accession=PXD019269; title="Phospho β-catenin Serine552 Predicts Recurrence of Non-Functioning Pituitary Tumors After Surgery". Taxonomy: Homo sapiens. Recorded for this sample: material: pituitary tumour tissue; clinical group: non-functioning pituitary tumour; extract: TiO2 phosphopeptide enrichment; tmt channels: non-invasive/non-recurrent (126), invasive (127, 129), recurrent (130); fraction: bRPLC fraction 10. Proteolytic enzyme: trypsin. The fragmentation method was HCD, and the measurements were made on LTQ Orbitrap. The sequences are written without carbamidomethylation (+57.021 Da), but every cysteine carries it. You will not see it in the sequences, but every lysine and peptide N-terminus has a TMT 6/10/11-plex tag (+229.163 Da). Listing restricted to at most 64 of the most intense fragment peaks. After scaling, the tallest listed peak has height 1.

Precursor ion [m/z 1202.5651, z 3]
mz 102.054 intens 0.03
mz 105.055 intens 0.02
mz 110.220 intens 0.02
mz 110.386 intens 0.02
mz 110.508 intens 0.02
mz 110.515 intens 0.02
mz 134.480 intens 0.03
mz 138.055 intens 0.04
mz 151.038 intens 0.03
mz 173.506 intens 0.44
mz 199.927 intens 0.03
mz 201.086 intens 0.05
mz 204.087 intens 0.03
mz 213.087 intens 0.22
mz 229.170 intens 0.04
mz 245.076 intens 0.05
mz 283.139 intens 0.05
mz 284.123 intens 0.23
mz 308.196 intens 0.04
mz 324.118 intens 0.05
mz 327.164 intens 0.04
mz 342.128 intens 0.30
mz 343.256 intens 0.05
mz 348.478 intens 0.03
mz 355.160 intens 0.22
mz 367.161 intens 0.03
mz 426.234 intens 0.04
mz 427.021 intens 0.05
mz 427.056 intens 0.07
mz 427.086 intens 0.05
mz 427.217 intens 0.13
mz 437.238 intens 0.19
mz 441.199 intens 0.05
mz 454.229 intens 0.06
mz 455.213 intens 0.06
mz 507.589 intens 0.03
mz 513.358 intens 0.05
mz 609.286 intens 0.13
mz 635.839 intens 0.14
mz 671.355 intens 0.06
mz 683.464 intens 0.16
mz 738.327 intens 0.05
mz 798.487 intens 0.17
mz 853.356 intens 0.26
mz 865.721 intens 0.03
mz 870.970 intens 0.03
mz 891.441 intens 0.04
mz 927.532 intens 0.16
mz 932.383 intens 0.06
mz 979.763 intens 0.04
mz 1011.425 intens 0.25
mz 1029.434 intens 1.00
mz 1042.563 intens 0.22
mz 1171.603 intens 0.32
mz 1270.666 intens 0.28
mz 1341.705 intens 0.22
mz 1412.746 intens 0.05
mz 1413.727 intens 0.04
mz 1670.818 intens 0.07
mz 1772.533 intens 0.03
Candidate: LGLGIDEDEVAAEEPNAAVPDEIPPLEGDEDAS - 0.90
Elemental formula: C151[13C]4H242N35[15N]O62
Mass error: -7.2 ppm
From protein: Heat shock protein HSP 90-beta (HSP90AB1, P08238)
Species: Homo sapiens
Termini: one end was not made by the enzyme
Residues whose order the peaks leave open: G2-L3, G4-I5, P15-I23, P25-S33
Fragment annotation: 932.383 = y_9; 1029.434 = y_10 +P; 343.256 = b_1 +L; 513.358 = b_3 +GL; 683.464 = b_5 +GI; 798.487 = b_6 +D; 927.532 = b_7 +E; 1042.563 = b_8 +D; 1171.603 = b_9 +E; 1270.666 = b_10 +V; 1341.705 = b_11 +A; 1412.746 = b_12 +A; 1670.818 = b_14 +EE; 1011.425 = y_10-H2O; 201.086 = int(AE); 213.087 = int(PD); 245.076 = int(DE); 283.139 = int(PNA); 308.196 = int(IPP); 324.118 = int(PDE-H2O); 342.128 = int(PDE); 437.238 = int(EIPP); 441.199 = int(VPDE); 455.213 = int(PDEI); 609.286 = int(PPLEGD); 102.054 = immonium E